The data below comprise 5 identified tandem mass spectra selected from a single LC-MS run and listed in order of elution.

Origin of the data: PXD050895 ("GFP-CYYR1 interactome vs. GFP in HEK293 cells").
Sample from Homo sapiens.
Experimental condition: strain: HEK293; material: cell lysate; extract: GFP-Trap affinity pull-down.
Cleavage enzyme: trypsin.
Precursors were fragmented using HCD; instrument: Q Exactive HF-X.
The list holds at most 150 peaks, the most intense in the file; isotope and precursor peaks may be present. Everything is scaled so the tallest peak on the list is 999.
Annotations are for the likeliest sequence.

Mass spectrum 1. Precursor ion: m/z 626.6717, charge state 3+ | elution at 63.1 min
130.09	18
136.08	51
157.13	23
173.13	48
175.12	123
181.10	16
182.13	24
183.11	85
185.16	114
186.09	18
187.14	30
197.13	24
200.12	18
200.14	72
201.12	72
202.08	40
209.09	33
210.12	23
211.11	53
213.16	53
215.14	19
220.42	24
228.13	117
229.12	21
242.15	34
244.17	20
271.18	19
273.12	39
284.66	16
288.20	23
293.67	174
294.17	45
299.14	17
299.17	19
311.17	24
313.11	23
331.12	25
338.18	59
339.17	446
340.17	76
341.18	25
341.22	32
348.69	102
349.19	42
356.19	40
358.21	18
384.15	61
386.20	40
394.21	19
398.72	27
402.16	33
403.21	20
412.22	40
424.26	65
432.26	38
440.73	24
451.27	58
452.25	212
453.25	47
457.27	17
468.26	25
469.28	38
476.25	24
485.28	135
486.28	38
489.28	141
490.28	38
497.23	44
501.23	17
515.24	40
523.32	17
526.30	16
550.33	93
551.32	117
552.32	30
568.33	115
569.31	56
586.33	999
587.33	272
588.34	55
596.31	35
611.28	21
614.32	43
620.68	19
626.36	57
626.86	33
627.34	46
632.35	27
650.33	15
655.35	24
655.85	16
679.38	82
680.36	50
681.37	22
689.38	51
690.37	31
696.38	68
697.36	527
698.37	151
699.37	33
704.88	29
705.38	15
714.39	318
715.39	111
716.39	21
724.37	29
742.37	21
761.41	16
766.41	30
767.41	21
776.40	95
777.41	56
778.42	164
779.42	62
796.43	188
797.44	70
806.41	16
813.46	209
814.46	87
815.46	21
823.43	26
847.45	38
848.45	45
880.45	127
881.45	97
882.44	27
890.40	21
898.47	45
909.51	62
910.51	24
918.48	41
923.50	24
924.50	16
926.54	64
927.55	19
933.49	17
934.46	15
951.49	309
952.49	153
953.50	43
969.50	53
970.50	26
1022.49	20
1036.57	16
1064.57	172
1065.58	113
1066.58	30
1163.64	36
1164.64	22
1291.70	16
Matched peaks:
175.12: y(1)+
288.20: y(2)+
969.50: y(8)+
761.41: y(13)++
229.12: b(2)+
796.43: b(7)+
398.72: b(7)++
909.51: b(8)+
569.31: b(10)++
271.18: y(2)-NH3+
724.37: y(6)-NH3+
951.49: y(8)-H2O+
476.25: y(8)-H2O++
1064.57: y(9)-H2O+
1291.70: y(11)-H2O+
211.11: b(2)-H2O+
778.42: b(7)-H2O+
201.12: a(2)+
620.68: precursor-H2O+++
779.42: b(7)-H2O+ M+1
797.44: b(7)+ M+1
910.51: b(8)+ M+1
952.49: y(8)-H2O+ M+1
953.50: y(8)-H2O+ M+2
970.50: y(8)+ M+1
1065.58: y(9)-H2O+ M+1
1066.58: y(9)-H2O+ M+2
Candidate peptides:
  DIKPDNILLDRCGHIR	90%
PTMs: none
Calculated mass: 1876.9942 Da
Mass error: -0.5 ppm
Share of listed intensity explained: 19%
Cleavages seen: 7 of 15
Organism: Homo sapiens

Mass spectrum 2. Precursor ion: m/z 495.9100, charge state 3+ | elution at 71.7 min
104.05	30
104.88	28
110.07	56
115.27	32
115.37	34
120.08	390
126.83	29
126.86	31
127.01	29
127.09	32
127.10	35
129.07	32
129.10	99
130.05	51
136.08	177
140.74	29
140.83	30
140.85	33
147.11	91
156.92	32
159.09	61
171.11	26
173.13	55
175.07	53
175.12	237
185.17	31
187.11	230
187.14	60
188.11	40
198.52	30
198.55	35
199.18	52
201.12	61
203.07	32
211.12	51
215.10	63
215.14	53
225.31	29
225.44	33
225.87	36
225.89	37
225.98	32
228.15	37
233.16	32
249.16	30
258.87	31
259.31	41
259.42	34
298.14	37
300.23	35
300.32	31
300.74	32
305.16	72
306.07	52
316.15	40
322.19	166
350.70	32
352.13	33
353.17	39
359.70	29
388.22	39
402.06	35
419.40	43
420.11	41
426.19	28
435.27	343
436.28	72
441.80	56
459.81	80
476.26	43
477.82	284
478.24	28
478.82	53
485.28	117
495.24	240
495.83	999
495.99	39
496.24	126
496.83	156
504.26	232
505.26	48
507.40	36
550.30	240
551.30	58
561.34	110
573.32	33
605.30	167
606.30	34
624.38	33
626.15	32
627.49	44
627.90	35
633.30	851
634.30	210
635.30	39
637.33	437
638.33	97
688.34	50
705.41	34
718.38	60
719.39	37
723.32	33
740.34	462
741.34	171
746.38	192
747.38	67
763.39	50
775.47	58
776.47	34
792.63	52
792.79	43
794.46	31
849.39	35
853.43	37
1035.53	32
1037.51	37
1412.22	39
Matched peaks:
175.12: y(1)+
322.19: y(2)+
435.27: y(3)+
550.30: y(4)+
637.33: y(5)+
740.34: y(6)+
228.15: b(2)+
504.26: b(4)+
633.30: b(5)+
746.38: b(6)+
849.39: b(7)+
305.16: y(2)-NH3+
211.12: b(2)-NH3+
476.26: a(4)+
605.30: a(5)+
718.38: a(6)+
175.07: int(SD-CO)
203.07: int(SD)
298.14: int(SDL-H2O)
306.07: int(CSD)
316.15: int(SDL)
120.08: Imm-F
436.28: y(3)+ M+1
505.26: b(4)+ M+1
551.30: y(4)+ M+1
606.30: a(5)+ M+1
634.30: b(5)+ M+1
635.30: b(5)+ M+2
638.33: y(5)+ M+1
719.39: a(6)+ M+1
741.34: y(6)+ M+1
747.38: b(6)+ M+1
Candidate peptides:
  ARFEELCSDLFR	99%
PTMs: none
Calculated mass: 1484.7082 Da
Mass error: -0.0 ppm
Share of listed intensity explained: 48%
Cleavages seen: 9 of 11

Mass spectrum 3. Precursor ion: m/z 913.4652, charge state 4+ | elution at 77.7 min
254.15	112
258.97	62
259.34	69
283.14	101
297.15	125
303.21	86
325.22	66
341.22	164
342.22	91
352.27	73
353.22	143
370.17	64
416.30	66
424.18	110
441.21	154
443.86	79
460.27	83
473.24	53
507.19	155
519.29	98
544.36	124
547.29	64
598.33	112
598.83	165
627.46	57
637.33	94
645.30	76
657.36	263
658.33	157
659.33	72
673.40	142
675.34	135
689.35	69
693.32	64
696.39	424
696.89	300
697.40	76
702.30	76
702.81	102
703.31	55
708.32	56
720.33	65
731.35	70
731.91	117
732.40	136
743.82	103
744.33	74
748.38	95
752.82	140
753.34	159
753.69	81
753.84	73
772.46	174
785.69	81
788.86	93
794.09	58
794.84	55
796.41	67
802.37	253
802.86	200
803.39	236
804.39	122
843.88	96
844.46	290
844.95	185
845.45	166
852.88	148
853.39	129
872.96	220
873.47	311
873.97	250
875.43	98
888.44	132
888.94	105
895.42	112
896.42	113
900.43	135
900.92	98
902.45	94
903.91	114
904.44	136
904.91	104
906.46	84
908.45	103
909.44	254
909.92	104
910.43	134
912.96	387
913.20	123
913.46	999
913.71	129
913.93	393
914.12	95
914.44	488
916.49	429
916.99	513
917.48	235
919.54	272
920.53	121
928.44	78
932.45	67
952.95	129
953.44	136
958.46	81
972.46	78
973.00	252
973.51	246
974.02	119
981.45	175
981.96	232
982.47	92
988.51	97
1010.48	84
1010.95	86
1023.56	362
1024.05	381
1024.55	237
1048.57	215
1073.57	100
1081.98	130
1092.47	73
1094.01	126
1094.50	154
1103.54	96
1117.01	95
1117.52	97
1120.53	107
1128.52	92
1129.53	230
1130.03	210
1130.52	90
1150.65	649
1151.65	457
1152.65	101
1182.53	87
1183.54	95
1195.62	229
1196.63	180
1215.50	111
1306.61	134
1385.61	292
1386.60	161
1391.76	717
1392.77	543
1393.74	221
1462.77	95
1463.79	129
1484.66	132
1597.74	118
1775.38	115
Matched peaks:
303.21: y(2)+
416.30: y(3)+
544.36: y(4)+
673.40: y(5)+
772.46: y(6)+
919.54: y(7)+
460.27: y(7)++
1048.57: y(8)+
1195.62: y(9)+
598.33: y(9)++
1391.76: y(11)+
696.39: y(11)++
731.91: y(12)++
844.46: y(14)++
872.96: y(15)++
916.49: y(16)++
1023.56: y(18)++
803.39: b(16)++
910.43: b(18)++
913.46: precursor++++
254.15: int(PGV)
283.14: int(GPQ)
297.15: int(PQA)
353.22: int(PGVV)
370.17: int(SGPQ)
424.18: int(FEF)
473.24: int(PVFE)
598.83: y(9)++ M+1
696.89: y(11)++ M+1
697.40: y(11)++ M+2
732.40: y(12)++ M+1
873.47: y(15)++ M+1
873.97: y(15)++ M+2
913.71: precursor++++ M+1
916.99: y(16)++ M+1
1024.05: y(18)++ M+1
1196.63: y(9)+ M+1
1392.77: y(11)+ M+1
Candidate peptides:
  CPPGVVPACHNSKDTVTISGPQAPVFEFVEQLRK	90%
PTMs: none
Calculated mass: 3649.8385 Da
Mass error: -1.9 ppm
Share of listed intensity explained: 38%
Cleavages seen: 14 of 33
Organism: Homo sapiens

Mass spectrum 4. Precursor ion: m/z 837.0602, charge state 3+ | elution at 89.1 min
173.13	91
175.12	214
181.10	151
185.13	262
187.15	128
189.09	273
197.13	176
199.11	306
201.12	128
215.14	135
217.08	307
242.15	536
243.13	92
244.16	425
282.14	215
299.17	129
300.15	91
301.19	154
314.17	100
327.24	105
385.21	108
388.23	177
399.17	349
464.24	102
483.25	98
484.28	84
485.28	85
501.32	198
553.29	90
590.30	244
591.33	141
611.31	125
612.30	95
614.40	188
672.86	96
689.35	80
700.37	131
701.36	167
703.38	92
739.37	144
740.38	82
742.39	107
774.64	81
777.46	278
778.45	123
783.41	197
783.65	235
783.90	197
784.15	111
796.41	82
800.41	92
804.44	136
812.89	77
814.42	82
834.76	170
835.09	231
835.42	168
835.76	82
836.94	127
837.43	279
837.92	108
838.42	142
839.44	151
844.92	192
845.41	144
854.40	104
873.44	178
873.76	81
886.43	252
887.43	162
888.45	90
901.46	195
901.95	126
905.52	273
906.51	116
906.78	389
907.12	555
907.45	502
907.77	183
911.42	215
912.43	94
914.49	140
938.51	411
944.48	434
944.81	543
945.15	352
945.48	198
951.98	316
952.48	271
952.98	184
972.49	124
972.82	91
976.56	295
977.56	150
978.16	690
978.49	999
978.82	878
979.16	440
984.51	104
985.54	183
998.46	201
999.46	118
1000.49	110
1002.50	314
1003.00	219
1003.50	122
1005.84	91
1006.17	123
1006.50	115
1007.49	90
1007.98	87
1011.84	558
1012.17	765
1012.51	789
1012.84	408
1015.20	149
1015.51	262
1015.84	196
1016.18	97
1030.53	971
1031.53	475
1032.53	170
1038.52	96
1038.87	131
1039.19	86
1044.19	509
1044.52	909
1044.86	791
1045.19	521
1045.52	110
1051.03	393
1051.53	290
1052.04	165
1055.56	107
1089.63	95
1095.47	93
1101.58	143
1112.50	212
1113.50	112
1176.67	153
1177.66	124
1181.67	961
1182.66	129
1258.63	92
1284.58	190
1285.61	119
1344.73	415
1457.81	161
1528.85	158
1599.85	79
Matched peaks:
244.16: y(2)+
301.19: y(3)+
464.24: y(4)+
611.31: y(5)+
739.37: y(7)+
854.40: y(8)+
911.42: y(9)+
998.46: y(10)+
1112.50: y(11)+
553.29: b(5)+
700.37: b(6)+
886.43: b(8)+
1284.58: b(11)+
1095.47: y(11)-NH3+
740.38: y(7)+ M+1
887.43: b(8)+ M+1
912.43: y(9)+ M+1
999.46: y(10)+ M+1
1113.50: y(11)+ M+1
Candidate peptides:
  (pyro)-QALKEFGEPWDLNSGDGAFYGPK	90%
PTMs: cyclisation to pyroglutamate on the N-terminus
Calculated mass: 2508.1598 Da
Mass error: -0.4 ppm
Share of listed intensity explained: 9%
Cleavages seen: 13 of 22
Organism: Homo sapiens

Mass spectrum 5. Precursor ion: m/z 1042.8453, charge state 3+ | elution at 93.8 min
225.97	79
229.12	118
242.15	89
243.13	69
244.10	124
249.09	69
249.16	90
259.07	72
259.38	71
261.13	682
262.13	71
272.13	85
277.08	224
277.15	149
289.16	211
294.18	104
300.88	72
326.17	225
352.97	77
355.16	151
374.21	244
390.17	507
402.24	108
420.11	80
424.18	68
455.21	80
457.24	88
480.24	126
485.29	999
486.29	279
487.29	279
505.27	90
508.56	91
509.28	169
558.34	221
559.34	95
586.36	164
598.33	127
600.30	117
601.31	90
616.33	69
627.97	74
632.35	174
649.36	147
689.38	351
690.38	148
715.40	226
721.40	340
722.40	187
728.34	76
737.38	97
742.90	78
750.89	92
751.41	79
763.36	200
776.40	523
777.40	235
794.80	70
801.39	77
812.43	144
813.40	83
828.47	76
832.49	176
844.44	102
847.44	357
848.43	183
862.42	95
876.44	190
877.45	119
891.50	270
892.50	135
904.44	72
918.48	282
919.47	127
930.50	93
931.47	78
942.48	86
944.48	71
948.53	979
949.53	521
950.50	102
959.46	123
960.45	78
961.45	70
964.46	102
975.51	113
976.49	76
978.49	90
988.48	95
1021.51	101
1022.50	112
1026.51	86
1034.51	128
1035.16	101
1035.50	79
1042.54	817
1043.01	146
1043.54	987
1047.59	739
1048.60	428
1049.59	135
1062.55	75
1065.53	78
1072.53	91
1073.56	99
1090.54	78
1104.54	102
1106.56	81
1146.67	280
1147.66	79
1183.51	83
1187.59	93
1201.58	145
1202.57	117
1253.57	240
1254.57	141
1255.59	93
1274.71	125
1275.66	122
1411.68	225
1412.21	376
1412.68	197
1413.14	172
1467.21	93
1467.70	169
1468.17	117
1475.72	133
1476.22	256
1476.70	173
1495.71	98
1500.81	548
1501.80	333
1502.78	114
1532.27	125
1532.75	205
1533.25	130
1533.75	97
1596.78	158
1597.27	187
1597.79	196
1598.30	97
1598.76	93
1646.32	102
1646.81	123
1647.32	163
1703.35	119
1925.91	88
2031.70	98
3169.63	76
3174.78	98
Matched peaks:
480.24: y(4)+
737.38: y(6)+
1106.56: y(9)+
1925.91: y(16)+
649.36: b(6)+
812.43: b(7)+
959.46: b(8)+
1072.53: b(9)+
1201.58: b(10)+
Candidate peptides:
  HGLEVIYM(ox)IEPIDEYCVQQLKEFEGK	90%
PTMs: oxidation on M8
Calculated mass: 3125.5090 Da
Mass error: +1.6 ppm
Share of listed intensity explained: 4%
Cleavages seen: 8 of 25
Organism: Homo sapiens